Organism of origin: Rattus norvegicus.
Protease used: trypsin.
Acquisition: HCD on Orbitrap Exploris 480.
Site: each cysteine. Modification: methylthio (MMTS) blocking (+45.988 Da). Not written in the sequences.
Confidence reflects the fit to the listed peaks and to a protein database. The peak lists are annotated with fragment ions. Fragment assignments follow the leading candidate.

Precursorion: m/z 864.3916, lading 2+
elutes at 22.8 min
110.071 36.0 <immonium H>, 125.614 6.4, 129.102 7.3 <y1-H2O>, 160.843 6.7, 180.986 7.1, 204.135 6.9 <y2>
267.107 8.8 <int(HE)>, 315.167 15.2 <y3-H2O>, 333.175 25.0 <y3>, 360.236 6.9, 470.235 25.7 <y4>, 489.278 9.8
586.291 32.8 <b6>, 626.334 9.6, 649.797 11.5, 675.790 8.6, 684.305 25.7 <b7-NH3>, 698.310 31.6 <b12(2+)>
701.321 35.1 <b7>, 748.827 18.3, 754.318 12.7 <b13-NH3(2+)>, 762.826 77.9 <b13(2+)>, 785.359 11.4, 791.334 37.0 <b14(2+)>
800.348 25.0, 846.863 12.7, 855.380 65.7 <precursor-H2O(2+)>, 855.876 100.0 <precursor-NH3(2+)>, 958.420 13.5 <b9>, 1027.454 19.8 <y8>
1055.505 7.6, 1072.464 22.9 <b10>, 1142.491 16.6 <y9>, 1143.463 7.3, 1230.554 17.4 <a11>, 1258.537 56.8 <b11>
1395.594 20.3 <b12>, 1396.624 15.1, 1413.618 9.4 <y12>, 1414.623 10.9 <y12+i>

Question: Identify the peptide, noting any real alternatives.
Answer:
1) RSAGVDDQENWHEGK, high

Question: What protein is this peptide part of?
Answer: Cytosol aminopeptidase (Lap3, Q68FS4), residues 104 to 118.

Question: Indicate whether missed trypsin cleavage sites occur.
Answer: 1 left uncut: after R1.

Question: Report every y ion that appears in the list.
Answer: y2, y3, y4, y8, y9 and y12.